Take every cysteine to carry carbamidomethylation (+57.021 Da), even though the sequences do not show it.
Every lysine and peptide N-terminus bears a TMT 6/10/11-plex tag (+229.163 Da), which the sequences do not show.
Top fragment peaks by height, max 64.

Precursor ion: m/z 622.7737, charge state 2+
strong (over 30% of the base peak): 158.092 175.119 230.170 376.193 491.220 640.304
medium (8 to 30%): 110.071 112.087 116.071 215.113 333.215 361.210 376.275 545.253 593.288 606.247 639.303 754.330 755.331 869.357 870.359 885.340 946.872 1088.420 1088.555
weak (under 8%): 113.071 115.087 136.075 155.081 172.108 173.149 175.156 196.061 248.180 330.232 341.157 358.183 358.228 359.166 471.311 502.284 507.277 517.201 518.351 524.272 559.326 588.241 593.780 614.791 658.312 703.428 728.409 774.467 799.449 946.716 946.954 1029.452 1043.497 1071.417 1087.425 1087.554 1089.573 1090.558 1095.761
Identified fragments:
m/z 175.119: y1 +R
m/z 376.193: y4 +GSG
m/z 491.220: y5 +D
m/z 606.247: y6 +N[Deamidated]
m/z 361.210: b1 +M
m/z 524.272: b2 +Y
m/z 639.303: b3 +D
m/z 754.330: b4 +N[Deamidated]
m/z 869.357: b5 +D
m/z 158.092: y1-NH3
m/z 215.113: y2-NH3
m/z 358.183: y4-H2O
m/z 359.166: y4-NH3
m/z 588.241: y6-H2O
m/z 333.215: a1
m/z 112.087: immonium R-NH3
m/z 136.075: immonium Y
m/z 230.170: tag ion
Peptide: MYDN[Deamidated]DGSGR
Match confidence: 99%
Modified residues: deamidation on N4
Calculated mass: 1243.5342 Da
Intensity explained: 57%
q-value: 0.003

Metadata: The material is from Chlamydomonas reinhardtii. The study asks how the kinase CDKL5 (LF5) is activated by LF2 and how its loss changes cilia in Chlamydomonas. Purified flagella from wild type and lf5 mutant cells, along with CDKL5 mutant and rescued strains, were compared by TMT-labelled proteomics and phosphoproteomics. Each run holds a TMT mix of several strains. Digestion was done with trypsin. MS2 fragmentation method: HCD.